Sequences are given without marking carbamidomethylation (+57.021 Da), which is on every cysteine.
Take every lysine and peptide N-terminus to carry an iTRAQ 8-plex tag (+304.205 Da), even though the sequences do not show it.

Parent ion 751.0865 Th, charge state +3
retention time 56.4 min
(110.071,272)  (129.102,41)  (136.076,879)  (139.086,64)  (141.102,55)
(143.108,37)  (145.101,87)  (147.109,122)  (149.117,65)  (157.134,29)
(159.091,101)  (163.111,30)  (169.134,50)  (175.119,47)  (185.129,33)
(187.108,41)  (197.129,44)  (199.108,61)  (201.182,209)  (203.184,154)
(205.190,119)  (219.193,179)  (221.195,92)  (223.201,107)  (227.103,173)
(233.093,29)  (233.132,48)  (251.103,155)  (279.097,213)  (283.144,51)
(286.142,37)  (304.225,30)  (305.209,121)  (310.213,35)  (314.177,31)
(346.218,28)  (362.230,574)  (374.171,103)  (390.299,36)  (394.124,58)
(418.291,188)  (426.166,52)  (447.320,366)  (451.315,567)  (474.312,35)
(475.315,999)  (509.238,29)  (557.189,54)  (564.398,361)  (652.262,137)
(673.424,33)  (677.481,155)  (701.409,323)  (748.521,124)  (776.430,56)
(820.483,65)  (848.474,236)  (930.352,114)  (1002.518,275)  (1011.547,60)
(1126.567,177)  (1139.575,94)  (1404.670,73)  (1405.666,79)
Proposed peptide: GIPEFYDYDVALIK
Estimated confidence: 99%
Calculated monoisotopic mass: 2250.2397 Da | Precursor mass error: -0.9 ppm | Bonds covered: 11 of 13 | Precursor neutral mass: 2250.238 Da | Order taken from the database: P3-E4, Y8-D9
What each peak is:
451.315 → y1
564.398 → y2
677.481 → y3
748.521 → y4
362.230 → b1
475.315 → b2
701.409 → b4
848.474 → b5
1011.547 → b6
1126.567 → b7
1404.670 → b9
447.320 → a2
820.483 → a5
157.134 → AL-CO internal
185.129 → AL internal
199.108 → PE-CO internal
227.103 → PE internal
251.103 → YD-CO internal
279.097 → YD internal
374.171 → PEF internal
394.124 → DYD internal
426.166 → FYD internal
136.076 → immonium Y
305.209 → tag ion
1405.666 → b9 iso1

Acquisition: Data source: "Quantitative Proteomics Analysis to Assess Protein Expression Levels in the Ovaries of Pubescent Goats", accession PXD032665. The specimen is from Capra hircus. Sample conditions: strain: Anhui white goat; material: ovary; itraq mix: prepubertal and pubertal ovaries. Digestion was done with trypsin. The peptides were measured on Q Exactive HF.